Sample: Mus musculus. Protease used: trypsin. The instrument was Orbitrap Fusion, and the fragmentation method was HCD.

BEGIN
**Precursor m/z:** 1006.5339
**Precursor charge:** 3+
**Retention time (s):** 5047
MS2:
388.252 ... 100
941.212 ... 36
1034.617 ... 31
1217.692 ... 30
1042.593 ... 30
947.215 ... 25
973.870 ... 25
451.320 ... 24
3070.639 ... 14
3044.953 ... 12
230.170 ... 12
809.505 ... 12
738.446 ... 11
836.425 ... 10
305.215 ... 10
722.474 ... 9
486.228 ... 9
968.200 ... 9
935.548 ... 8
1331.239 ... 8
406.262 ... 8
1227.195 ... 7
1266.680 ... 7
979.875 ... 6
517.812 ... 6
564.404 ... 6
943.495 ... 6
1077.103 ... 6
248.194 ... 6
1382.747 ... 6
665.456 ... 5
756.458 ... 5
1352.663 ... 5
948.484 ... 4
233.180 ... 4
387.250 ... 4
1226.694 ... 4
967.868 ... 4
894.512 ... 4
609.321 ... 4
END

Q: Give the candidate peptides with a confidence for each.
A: [TMTpro]-T[Phospho]PALS[Phospho]PQRPLTTQQPQSGTLK[TMTpro] (confidence 98%)

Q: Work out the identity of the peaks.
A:
  451.320 y1
  564.404 y2
  665.456 y3
  722.474 y4
  809.505 y5
  1034.617 y7
  517.812 y7 2+
  1042.593 y16 2+
  1266.680 y20 2+
  486.228 b1
  1077.103 y17-H3PO4 2+
  1217.692 y20-H3PO4 2+
  836.425 b5-H3PO4
  609.321 b8-H3PO4 2+
  943.495 b14-H3PO4 2+
  973.870 prec-H3PO4 3+
  305.215 tag ion

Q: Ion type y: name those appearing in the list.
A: y1, y2, y3, y4, y5, y7, y16 and y20.

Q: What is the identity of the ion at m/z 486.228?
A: The m/z 486.228 peak is b1, meaning the first residue (T), charge 1+.

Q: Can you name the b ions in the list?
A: b1.